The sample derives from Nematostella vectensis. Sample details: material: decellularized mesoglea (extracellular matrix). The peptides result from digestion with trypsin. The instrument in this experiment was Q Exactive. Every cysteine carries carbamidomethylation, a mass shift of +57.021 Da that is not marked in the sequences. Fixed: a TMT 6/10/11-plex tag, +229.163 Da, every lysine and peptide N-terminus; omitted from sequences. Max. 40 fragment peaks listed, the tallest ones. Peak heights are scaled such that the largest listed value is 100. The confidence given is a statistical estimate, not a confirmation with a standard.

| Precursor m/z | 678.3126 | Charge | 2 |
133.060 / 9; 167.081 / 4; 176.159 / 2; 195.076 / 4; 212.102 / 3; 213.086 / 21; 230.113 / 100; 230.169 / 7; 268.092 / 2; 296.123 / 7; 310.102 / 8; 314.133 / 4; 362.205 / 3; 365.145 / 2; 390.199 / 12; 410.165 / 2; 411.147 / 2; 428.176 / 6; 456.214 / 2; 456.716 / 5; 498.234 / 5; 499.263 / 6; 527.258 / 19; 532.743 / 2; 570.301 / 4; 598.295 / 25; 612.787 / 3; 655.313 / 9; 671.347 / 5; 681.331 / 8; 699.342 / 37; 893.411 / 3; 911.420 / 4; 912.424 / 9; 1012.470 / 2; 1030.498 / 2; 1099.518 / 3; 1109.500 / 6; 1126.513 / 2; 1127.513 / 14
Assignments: 133.060 y1, 230.113 y2, 390.199 b1, 527.258 b2, 598.295 b3, 699.342 b4, 911.420 b6, 456.214 b6^2+, 1012.470 b7, 1126.513 b8, 212.102 y2-18, 213.086 y2-17, 428.176 y4-17, 681.331 b4-18, 893.411 b6-18, 362.205 a1, 499.263 a2, 570.301 a3, 671.347 a4, 296.123 internal-TPD-18, 314.133 internal-TPD, 230.169 intact tag
Best hit: CHATPDTNPN (prob. 0.99)
Mods: only the fixed ones
Elemental formula: C52[13C]4H87N16[15N]O20S
Precursor mass error: -2.4 ppm
Matched intensity: 77%
Cleavages seen: 8 of 9
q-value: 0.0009
Source protein: Uncharacterized protein (NEMVEDRAFT_v1g238064, A7RGF1)
Protein's organism: Nematostella vectensis
Cleavage: one end was not made by the enzyme